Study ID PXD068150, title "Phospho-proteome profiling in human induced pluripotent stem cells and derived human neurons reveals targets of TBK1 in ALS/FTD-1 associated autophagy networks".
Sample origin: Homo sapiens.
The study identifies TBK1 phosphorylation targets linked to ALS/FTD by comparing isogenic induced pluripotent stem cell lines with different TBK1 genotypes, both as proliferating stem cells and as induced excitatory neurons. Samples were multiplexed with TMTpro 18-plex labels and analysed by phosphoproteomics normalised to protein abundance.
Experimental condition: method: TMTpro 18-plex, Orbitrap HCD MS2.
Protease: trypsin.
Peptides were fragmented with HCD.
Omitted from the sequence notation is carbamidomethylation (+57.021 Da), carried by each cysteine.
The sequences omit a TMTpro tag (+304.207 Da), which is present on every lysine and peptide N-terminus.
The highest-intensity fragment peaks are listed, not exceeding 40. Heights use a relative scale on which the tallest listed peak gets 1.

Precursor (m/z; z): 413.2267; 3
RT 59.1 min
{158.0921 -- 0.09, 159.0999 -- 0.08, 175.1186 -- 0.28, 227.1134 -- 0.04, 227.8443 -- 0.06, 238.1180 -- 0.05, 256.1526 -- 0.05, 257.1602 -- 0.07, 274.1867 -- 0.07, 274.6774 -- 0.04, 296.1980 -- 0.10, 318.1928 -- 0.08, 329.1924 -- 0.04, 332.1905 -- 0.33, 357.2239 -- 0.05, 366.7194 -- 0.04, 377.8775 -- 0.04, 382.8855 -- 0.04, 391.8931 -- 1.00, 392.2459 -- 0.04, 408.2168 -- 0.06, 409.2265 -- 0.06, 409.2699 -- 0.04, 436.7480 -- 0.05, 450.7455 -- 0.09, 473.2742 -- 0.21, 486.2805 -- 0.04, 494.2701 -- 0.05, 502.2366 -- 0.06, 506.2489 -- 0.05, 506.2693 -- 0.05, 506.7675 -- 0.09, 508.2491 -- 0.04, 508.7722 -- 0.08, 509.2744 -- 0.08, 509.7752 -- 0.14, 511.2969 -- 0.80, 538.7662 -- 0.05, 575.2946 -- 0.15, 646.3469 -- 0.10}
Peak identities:
- y1-NH3, 158.0921
- y1, 175.1186
- y2-NH3, 257.1602
- y2, 274.1867
- b2 2+, 274.6774
- b3 2+, 332.1905
- y3-CH4SO, 357.2239
- precursor-CH4SO 3+, 391.8931
- b1, 392.2459
- b5 2+, 409.2265
- y5-CH4SO, 511.2969
- y5, 575.2946
- b3-NH3, 646.3469
First choice: SRDPGM[+15.9949]VR - 0.99
Formula: C44[13C]7H89N15[15N]2O16S | Monoisotopic mass: 1236.6569 Da | Protein match: DNA replication licensing factor MCM7 (MCM7, P33993) | Taxon: Homo sapiens | Stretches of unproven order: P4-G5